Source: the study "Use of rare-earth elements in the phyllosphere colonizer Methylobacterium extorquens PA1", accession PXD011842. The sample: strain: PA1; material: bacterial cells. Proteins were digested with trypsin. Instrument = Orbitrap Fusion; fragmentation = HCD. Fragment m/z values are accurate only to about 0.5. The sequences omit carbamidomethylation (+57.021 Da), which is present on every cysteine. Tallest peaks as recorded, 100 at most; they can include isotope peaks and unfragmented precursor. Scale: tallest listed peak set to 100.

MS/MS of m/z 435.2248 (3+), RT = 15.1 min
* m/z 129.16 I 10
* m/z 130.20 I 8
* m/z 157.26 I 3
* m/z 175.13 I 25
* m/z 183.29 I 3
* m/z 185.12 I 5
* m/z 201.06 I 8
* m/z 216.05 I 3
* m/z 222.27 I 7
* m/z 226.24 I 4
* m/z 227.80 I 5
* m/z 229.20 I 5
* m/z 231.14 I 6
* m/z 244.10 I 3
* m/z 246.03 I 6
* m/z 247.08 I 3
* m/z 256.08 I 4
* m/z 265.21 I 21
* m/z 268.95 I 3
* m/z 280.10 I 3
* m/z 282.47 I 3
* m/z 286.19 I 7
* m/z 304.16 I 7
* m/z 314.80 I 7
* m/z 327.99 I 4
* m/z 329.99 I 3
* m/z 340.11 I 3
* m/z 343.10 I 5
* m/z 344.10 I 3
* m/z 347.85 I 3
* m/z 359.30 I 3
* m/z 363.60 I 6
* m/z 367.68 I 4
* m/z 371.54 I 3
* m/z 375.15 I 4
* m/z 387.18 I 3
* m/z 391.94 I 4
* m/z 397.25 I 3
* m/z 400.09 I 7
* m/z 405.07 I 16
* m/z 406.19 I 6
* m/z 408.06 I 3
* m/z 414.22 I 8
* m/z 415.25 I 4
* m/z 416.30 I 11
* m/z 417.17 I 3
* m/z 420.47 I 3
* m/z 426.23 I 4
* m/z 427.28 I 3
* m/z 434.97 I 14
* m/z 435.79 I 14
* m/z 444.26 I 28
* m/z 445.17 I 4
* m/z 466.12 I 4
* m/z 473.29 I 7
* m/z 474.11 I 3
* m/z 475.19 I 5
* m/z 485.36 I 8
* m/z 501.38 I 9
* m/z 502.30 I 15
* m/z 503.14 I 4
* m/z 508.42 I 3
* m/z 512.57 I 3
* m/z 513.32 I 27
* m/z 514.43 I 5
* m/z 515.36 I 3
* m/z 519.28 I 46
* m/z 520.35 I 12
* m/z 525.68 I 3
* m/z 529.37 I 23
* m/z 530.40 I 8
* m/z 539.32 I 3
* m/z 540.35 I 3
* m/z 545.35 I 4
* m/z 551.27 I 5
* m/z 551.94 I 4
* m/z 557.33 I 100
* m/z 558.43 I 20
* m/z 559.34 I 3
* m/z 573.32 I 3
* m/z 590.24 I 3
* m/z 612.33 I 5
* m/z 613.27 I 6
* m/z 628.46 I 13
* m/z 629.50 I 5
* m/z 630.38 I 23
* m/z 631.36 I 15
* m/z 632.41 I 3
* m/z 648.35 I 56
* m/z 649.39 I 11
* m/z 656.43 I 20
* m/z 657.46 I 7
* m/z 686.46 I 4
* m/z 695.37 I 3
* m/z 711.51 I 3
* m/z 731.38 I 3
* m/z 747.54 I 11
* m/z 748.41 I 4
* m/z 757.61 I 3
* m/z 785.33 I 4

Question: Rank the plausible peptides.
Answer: ARDTLVENTER, 99%

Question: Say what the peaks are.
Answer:
- 175.13: y1
- 304.16: y2
- 519.28: y4
- 648.35: y5
- 444.26: b4
- 557.33: b5
- 656.43: b6
- 502.30: y4-NH3
- 416.30: a4
- 445.17: b4 isotope
- 503.14: y4-NH3 isotope
- 520.35: y4 isotope
- 558.43: b5 isotope
- 649.39: y5 isotope
- 657.46: b6 isotope

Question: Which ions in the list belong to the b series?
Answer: b4, b5 and b6.

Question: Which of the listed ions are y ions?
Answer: y1, y2, y4 and y5.